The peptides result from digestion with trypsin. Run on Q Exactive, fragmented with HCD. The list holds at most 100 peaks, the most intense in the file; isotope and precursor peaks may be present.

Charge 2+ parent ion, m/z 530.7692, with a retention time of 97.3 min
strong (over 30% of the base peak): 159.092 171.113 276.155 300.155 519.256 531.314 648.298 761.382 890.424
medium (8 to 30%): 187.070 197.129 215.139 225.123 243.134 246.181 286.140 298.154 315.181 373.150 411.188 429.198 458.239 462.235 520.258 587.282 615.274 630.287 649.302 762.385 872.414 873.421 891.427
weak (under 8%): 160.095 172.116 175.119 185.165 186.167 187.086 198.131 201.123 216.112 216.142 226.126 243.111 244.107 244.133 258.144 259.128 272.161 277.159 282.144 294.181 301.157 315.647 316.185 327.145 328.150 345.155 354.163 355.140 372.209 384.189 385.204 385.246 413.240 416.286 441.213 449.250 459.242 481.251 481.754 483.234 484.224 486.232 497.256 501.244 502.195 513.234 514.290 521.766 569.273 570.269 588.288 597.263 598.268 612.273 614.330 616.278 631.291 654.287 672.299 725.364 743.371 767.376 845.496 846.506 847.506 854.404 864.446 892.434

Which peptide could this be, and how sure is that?
GIEIEGWKE, 99%

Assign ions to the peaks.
{"159.092": "immonium W", "160.095": "immonium W isotope", "171.113": "b2", "172.116": "b2 isotope", "187.070": "internal EG", "215.139": "internal IE-CO", "216.112": "internal GW-CO", "216.142": "internal IE-CO isotope", "225.123": "internal IE-H2O", "226.126": "internal IE-H2O isotope", "243.134": "internal IE", "244.107": "internal GW", "258.144": "y2-H2O", "259.128": "y2-NH3", "272.161": "a3", "276.155": "y2", "277.159": "y2 isotope", "282.144": "b3-H2O", "300.155": "b3", "301.157": "b3 isotope", "315.181": "internal WK", "315.647": "y5-H2O 2+", "316.185": "internal WK isotope", "355.140": "internal EGW-H2O", "373.150": "internal EGW", "385.246": "a4", "413.240": "b4", "429.198": "internal EIEG", "462.235": "y3", "486.232": "internal IEGW", "501.244": "y4-H2O", "519.256": "y4", "520.258": "y4 isotope", "521.766": "parent-H2O 2+", "630.287": "y5-H2O", "631.291": "y5-H2O isotope", "648.298": "y5", "649.302": "y5 isotope", "743.371": "y6-H2O", "761.382": "y6", "762.385": "y6 isotope", "767.376": "b7-H2O", "872.414": "y7-H2O", "873.421": "y7-H2O isotope", "890.424": "y7", "891.427": "y7 isotope", "892.434": "y7 2nd isotope"}

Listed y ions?
y2, y3, y4, y5, y6 and y7.